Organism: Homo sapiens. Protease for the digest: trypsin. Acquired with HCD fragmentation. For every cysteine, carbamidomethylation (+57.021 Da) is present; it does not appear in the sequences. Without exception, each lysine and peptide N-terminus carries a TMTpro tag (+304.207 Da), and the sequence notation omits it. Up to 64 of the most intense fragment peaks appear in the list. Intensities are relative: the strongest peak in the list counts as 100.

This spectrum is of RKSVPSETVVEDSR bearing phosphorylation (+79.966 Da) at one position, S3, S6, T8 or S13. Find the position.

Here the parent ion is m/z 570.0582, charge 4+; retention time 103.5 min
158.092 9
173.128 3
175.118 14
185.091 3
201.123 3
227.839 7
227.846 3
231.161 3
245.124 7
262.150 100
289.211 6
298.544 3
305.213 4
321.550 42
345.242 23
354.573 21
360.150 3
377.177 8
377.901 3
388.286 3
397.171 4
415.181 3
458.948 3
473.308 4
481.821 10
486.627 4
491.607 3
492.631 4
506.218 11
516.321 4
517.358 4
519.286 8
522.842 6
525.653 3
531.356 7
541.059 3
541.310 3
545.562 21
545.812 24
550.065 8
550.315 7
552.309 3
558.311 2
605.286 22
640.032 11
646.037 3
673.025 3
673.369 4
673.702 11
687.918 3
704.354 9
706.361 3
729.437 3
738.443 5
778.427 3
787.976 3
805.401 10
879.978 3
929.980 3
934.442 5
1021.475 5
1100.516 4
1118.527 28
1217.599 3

The site is S3, that is, RKS[Phospho]VPSETVVEDSR. Compatible with y9 at 1021.475, y10 at 1118.527 and y11 at 1217.599: S3. Not compatible: S6. When tested against y7 at 805.401, y9 at 1021.475 and y10 at 1118.527, the placement at S3 holds and the placement at T8 does not. The signal assigned to y2 at 262.150, y5 at 605.286 and y10 at 1118.527 is compatible with S3 and not with S13.

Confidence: 99%
What each peak is:
- y1-NH3, 158.092
- int. TV-CO, 173.128
- y1, 175.118
- int. PS, 185.091
- int. TV, 201.123
- b1^2, 231.161
- y2-NH3, 245.124
- y2, 262.150
- b2^3, 298.544
- whole tag, 305.213
- y3-NH3, 360.150
- y3, 377.177
- int. PSET, 415.181
- b3-H3PO4^2, 481.821
- b7^3, 491.607
- y4, 506.218
- b4-H3PO4^2, 531.356
- p-H3PO4^4, 545.562
- p-H3PO4^4 13C, 545.812
- b9^3, 558.311
- y5, 605.286
- b7-H3PO4^2, 687.918
- y6, 704.354
- b8-H3PO4^2, 738.443
- b8-H2O^2, 778.427
- b9-H3PO4^2, 787.976
- y7, 805.401
- y8, 934.442
- y9, 1021.475
- y10-H2O, 1100.516
- y10, 1118.527
- y11, 1217.599